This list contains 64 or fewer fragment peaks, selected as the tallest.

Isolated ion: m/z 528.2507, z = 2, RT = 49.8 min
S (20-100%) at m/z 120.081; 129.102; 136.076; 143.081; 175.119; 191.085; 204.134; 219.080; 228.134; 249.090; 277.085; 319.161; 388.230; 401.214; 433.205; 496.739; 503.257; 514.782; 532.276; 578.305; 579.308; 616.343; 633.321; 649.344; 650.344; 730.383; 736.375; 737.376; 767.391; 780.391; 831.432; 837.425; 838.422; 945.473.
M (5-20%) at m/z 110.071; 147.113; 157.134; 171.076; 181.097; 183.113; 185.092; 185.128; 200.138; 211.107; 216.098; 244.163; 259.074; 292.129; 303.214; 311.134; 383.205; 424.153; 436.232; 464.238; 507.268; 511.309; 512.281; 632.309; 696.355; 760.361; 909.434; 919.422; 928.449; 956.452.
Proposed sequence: SMTSAAAFNR (confidence 99%)
Modified residues: none | Molecular formula: C43H70N14O15S | Monoisotopic mass: 1054.4866 Da | Precursor error: +0.3 ppm | Explained intensity: 17% | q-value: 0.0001 | Measured neutral mass: 1054.487 Da
Marked peaks: 191.085 a2 | 219.080 b2 | 578.305 y5 | 175.119 y1 | 837.425 y8 | 736.375 y7 | 120.081 imm(F) | 649.344 y6 | 507.268 y4 | 436.232 y3

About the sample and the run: enzyme=trypsin. The instrument was Orbitrap Exploris 480, and the fragmentation method was HCD.